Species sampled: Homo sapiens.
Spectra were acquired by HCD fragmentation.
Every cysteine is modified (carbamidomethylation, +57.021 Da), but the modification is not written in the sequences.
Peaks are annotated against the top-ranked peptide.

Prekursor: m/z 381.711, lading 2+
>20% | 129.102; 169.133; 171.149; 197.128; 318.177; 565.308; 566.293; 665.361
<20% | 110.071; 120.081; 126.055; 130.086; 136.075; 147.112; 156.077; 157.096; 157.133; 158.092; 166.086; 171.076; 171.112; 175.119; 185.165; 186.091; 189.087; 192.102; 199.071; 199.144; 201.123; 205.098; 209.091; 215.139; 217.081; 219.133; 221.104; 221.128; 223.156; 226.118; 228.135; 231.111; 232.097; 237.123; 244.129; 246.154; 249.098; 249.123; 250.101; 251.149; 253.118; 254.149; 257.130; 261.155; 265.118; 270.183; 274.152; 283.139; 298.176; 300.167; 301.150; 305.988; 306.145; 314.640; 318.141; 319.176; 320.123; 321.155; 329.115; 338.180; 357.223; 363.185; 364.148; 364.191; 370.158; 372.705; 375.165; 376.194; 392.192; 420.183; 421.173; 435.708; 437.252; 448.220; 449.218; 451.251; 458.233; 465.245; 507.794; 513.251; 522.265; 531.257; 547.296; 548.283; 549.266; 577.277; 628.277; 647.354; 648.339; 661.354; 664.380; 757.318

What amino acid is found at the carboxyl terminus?
The residue is lysine (K).

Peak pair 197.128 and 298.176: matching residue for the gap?
Gap: 101.048 | Match: threonine (T) | Residue mass: 101.048

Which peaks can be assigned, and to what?
147.11 = y1 | 261.16 = y2 | 318.18 = y3 | 465.25 = y4 | 566.29 = y5 | 665.36 = y6 | 197.13 = b2 | 298.18 = b3 | 129.10 = y1-H2O | 130.09 = y1-NH3 | 244.13 = y2-NH3 | 300.17 = y3-H2O | 301.15 = y3-NH3 | 448.22 = y4-NH3 | 548.28 = y5-H2O | 549.27 = y5-NH3 | 647.35 = y6-H2O | 648.34 = y6-NH3 | 169.13 = a2 | 270.18 = a3 | 372.71 = precursor-H2O^2 | 201.12 = internal VT | 205.10 = internal FG | 221.13 = internal TF-CO | 231.11 = internal TF-H2O | 249.12 = internal TF | 306.15 = internal TFG | 120.08 = imm(F)

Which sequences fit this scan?
PVTFGNK
Reliability: near certain, 99%